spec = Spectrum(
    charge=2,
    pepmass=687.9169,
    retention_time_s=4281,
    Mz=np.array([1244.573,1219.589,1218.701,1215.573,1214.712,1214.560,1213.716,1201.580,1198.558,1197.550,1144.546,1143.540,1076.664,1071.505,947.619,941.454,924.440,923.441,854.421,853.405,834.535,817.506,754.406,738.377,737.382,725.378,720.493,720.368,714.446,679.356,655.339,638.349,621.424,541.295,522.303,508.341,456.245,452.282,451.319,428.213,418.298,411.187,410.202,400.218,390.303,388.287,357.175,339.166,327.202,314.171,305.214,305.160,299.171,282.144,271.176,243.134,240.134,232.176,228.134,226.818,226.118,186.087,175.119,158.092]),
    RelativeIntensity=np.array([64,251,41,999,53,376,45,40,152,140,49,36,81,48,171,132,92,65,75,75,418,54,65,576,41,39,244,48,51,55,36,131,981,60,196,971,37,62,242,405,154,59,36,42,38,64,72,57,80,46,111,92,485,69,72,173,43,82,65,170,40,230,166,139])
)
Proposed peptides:
1. NALEINVLGK[TMTpro] - 99%
Mods: a TMTpro tag on K10
Molecular formula: C55[13C]7H108N14[15N]2O18
Calculated monoisotopic mass: 1373.8203 Da
Mass error: -0.8 ppm
Explained intensity: 54%
From protein: Cytochrome c oxidase subunit 2 (ctaC, Q6MR15)
Organism: Bdellovibrio bacteriovorus
Neutral mass: 1373.819 Da
Residues the ladder does not order: N1-A2
Marked peaks: 621.424 y3, 508.341 y2, 299.171 b3, 834.535 y5, 428.213 b4, 720.493 y4, 451.319 y1, 186.087 b2, 243.134 internal-LE, 947.619 y6, 158.092 a2, 305.214 cleaved tag, 1076.664 y7, 327.202 internal-INV, 271.176 a3, 357.175 internal-EIN, 282.144 b3-NH3, 754.406 b7, 228.134 internal-IN, 541.295 b5, 411.187 b4-NH3, 339.166 internal-EIN-H2O, 817.506 y5-NH3, 314.171 internal-ALE, 400.218 a4, 737.382 b7-NH3, 456.245 internal-EINV, 655.339 b6, 410.202 b4-H2O

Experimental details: Protein cleavage by trypsin. Spectrometer: Orbitrap Fusion Lumos.